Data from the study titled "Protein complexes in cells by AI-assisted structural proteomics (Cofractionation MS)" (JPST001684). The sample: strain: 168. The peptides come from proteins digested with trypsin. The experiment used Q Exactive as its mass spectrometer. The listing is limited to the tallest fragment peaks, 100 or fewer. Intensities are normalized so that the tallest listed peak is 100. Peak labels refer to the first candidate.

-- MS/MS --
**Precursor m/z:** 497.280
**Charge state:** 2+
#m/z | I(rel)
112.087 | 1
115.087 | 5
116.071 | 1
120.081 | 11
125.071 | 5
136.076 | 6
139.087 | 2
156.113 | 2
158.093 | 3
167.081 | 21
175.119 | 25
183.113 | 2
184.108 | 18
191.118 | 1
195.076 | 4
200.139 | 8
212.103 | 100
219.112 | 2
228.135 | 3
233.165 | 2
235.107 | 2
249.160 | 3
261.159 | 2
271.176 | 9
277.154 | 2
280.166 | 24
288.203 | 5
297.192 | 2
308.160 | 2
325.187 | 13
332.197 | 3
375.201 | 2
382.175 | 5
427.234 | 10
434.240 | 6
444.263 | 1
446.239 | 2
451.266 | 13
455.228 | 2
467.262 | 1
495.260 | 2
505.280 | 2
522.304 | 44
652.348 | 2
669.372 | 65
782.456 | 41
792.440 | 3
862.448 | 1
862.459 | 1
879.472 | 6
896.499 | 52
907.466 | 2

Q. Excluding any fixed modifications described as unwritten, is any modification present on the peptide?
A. No, nothing to report.

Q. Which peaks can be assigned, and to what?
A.
m/z 175.119: y1 +R
m/z 288.203: y2 +L
m/z 451.266: y3 +Y
m/z 522.304: y4 +A
m/z 669.372: y5 +F
m/z 782.456: y6 +I
m/z 896.499: y7 +N
m/z 212.103: b2 +PN
m/z 325.187: b3 +I
m/z 158.093: y1-NH3
m/z 271.176: y2-NH3
m/z 434.240: y3-NH3
m/z 505.280: y4-NH3
m/z 652.348: y5-NH3
m/z 879.472: y7-NH3
m/z 195.076: b2-NH3
m/z 308.160: b3-NH3
m/z 455.228: b4-NH3
m/z 184.108: a2
m/z 297.192: a3
m/z 191.118: int(FA-CO)
m/z 200.139: int(NI-CO)
m/z 219.112: int(FA)
m/z 228.135: int(NI)
m/z 233.165: int(IF-CO)
m/z 235.107: int(AY)
m/z 249.160: int(YL-CO)
m/z 261.159: int(IF)
m/z 277.154: int(YL)
m/z 332.197: int(IFA)
m/z 375.201: int(NIF)
m/z 382.175: int(FAY)
m/z 446.239: int(NIFA)
m/z 495.260: int(IFAY)
m/z 112.087: imm(R-NH3)
m/z 120.081: imm(F)
m/z 136.076: imm(Y)

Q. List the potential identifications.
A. PNIFAYLR
Confidence: 0.99